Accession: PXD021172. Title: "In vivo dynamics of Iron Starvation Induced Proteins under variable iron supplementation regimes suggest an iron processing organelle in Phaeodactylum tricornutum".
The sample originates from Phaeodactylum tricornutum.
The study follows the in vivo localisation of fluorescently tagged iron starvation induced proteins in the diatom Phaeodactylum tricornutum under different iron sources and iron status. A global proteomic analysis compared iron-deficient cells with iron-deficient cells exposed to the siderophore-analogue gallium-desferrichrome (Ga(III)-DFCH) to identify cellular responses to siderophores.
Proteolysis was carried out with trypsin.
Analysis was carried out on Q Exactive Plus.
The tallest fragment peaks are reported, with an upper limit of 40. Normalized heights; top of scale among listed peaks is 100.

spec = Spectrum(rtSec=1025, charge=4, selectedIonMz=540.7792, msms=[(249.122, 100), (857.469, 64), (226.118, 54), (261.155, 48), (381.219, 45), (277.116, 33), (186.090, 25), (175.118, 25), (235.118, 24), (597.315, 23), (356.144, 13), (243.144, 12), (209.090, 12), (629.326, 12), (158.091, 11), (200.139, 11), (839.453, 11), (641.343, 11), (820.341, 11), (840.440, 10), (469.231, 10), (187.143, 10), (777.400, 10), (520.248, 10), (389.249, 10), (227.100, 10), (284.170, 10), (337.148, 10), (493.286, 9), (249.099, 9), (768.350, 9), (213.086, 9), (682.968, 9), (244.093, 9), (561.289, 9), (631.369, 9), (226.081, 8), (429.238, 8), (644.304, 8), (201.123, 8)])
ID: FENAKDDLQNKPEEIKNK
Reliability: good
Modified residues: none | Chemical formula: C93H150N26O33 | Error: +0.8 ppm | Source protein: Elongation factor Ts, chloroplastic (tsf, Q9TK50) | Residues the ladder does not order: F1-E2, N3-D7, L8-N10, P12-E13, E14-I15, N17-K18
Fragment ions: 200.139 (int AK), 209.090 (int PE-H2O), 226.081 (int EN-H2O), 227.100 (int PE), 243.144 (y2-H2O), 244.093 (int EN), 249.122 (a2), 261.155 (y2), 277.116 (b2), 356.144 (int PEE), 389.249 (y3), 429.238 (y7(2+)), 469.231 (int PEEI), 493.286 (y8(2+)), 631.369 (y5), 820.341 (b7), 839.453 (y7-H2O), 840.440 (y7-NH3), 857.469 (y7)